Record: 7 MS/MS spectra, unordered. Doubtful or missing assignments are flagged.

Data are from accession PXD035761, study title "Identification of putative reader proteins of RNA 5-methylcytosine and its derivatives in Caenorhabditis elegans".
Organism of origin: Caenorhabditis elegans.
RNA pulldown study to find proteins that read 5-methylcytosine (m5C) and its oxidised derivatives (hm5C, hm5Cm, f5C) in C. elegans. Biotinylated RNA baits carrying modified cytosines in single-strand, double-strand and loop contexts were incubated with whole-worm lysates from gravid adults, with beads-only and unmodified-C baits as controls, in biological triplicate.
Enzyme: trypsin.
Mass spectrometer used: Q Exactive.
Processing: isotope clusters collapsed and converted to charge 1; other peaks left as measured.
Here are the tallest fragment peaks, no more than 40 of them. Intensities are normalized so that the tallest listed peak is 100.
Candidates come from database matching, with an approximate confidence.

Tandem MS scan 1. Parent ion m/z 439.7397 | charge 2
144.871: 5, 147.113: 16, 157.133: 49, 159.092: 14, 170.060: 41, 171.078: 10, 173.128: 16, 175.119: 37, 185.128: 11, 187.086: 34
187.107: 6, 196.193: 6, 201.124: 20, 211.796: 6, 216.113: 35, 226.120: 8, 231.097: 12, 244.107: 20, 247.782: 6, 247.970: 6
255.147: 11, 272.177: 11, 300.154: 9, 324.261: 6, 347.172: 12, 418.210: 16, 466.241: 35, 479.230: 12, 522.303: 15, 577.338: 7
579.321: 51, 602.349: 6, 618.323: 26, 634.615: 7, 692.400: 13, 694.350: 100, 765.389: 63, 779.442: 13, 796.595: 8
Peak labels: y1 175.12, y4 466.24, y5 579.32, y6 694.35, y7 765.39, b2 185.13, b3 300.15, a2 157.13
Top hit: IADLGFSR 90%
Elemental formula: C39H63N11O12
Mass error: -1.0 ppm
Backbone bonds with an ion: 5 of 7
Measured neutral mass: 877.465 Da

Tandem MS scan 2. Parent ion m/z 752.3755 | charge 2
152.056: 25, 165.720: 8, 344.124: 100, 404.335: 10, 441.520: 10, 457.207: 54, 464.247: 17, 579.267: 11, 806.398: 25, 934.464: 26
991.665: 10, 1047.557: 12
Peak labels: y9 1047.56, b4 457.21
Top hit: QVNDSPETTWKAK 40%
Measured neutral mass: 1502.736 Da

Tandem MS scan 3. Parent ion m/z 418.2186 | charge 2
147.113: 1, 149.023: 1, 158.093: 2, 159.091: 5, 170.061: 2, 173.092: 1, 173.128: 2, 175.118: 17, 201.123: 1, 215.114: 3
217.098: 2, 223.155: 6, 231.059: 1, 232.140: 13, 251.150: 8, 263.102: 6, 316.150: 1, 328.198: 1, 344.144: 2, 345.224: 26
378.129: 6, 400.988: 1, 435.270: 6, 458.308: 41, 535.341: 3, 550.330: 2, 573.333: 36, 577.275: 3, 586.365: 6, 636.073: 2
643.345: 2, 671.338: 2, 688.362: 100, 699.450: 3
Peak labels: nothing assigned
Top hit: not identified
Measured neutral mass: 834.423 Da

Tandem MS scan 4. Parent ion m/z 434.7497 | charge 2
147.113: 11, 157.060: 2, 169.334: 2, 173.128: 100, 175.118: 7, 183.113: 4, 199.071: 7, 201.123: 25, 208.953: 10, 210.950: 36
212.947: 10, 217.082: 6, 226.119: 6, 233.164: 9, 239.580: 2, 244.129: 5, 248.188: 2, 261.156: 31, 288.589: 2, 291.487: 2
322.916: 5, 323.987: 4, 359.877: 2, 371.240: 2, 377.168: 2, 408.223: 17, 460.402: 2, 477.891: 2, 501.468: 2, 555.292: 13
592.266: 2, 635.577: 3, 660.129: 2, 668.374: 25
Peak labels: y1 147.11, y2 261.16, y3 408.22, y4 555.29, y5 668.37, b2 201.12, y2-NH3 244.13, b2-H2O 183.11, a2 173.13
Top hit: TVLFFNK 90%
Elemental formula: C43H65N9O10
Mass error: -0.7 ppm
Backbone bonds with an ion: 5 of 6
Measured neutral mass: 867.485 Da

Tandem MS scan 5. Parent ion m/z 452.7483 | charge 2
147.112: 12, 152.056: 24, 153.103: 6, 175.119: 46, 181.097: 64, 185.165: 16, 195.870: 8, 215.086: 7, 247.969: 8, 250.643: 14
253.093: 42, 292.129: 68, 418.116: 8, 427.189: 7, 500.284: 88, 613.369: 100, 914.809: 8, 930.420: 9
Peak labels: y1 175.12, y4 500.28, y4++ 250.64, y5 613.37, b2 292.13
Top hit: YQLPIDR 60%
Measured neutral mass: 903.482 Da

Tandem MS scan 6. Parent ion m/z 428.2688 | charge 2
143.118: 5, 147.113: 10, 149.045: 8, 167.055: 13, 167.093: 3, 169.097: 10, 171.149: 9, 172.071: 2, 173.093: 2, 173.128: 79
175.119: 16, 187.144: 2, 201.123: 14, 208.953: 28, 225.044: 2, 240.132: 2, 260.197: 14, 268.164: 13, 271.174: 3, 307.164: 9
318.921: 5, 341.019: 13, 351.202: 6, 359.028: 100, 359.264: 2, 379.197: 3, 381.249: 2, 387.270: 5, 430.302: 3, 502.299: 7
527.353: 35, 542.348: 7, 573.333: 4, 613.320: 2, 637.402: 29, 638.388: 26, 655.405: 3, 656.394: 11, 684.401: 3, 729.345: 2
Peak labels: y1 147.11, y2 260.20, y3 359.26, y4 430.30, y5 527.35, y6 655.41, b2 201.12, y6-NH3 638.39, a2 173.13, int PAV 268.16, int PAVL 381.25
Top hit: SLQPAVLK 95%
Elemental formula: C39H70N10O11
Mass error: +0.6 ppm
Backbone bonds with an ion: 6 of 7
Measured neutral mass: 854.523 Da

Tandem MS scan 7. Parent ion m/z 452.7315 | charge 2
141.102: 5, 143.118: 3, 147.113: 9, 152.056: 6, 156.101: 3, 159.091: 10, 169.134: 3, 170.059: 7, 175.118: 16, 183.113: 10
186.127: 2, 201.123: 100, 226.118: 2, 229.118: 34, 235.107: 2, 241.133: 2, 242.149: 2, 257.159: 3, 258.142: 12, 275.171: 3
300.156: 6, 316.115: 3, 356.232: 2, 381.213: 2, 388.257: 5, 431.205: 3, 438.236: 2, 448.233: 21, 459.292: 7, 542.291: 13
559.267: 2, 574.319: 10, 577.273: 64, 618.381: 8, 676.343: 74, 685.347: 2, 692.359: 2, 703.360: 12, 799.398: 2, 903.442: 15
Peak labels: y1 175.12, y3 448.23, y4 577.27, y5 676.34, b2 229.12, y3-NH3 431.21, y4-H2O 559.27, a2 201.12
Top hit: DLVEC(cam)LR 65%
Measured neutral mass: 903.448 Da